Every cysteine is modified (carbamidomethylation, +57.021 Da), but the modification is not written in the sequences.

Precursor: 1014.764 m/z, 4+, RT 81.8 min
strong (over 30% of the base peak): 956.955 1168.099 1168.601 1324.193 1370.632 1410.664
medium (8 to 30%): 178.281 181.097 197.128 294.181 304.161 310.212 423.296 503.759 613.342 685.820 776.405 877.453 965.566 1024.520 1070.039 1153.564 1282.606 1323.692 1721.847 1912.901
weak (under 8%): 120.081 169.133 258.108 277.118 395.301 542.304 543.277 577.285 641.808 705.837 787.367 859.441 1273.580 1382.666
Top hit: RGSLQAYTFEEQPTLPVLLPTSSGLPPGWEEKQDER, 0.90
Formula: C181H279N47O59; Theoretical neutral mass: 4055.0276 Da; Matched intensity: 92%; Cleavages seen: 14 of 35; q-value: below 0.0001; Protein: E3 ubiquitin-protein ligase NEDD4 (NEDD4, P46934); Measured neutral mass: 4055.027 Da; Stretches of unproven order: R1-Q5, P13-L15, P16-V17, P20-L25, P27-D34, E35-R36
What each peak is: 304.161 -> y(2) +ER, 1273.580 -> y(10), 1370.632 -> y(11) +P, 685.820 -> y(11)++, 1912.901 -> y(17), 956.955 -> y(17)++, 1070.039 -> y(19)++ +LL, 1168.099 -> y(21)++ +PV, 1323.692 -> y(24)++ +PTL, 542.304 -> b(5), 613.342 -> b(6) +A, 776.405 -> b(7) +Y, 877.453 -> b(8) +T, 1024.520 -> b(9) +F, 1153.564 -> b(10) +E, 577.285 -> b(10)++, 1282.606 -> b(11) +E, 641.808 -> b(11)++, 1410.664 -> b(12) +Q, 705.837 -> b(12)++, 1721.847 -> b(15) +PTL, 859.441 -> b(8)-H2O, 503.759 -> b(9)-H2O++, 1382.666 -> a(12), 169.133 -> internal-PV-CO, 197.128 -> internal-PV, 258.108 -> internal-EQ, 277.118 -> internal-FE, 310.212 -> internal-LPV, 423.296 -> internal-LPVL, 543.277 -> internal-PTSSGL, 120.081 -> Imm-F, 1168.601 -> y(21)++ 13C, 1324.193 -> y(24)++ 13C

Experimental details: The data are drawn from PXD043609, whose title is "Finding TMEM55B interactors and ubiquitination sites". The sample was sourced from Homo sapiens. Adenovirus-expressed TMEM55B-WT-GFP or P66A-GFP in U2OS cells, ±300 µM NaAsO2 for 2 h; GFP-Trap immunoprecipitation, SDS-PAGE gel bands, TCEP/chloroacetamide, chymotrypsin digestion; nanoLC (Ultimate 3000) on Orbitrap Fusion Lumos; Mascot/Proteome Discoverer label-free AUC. Experimental condition: strain: U2OS; material: cells; genotype: overexpression of TMEM55B-GFP; extract: GFP immunoprecipitation, gel bands. Acquired on Orbitrap Fusion Lumos with HCD.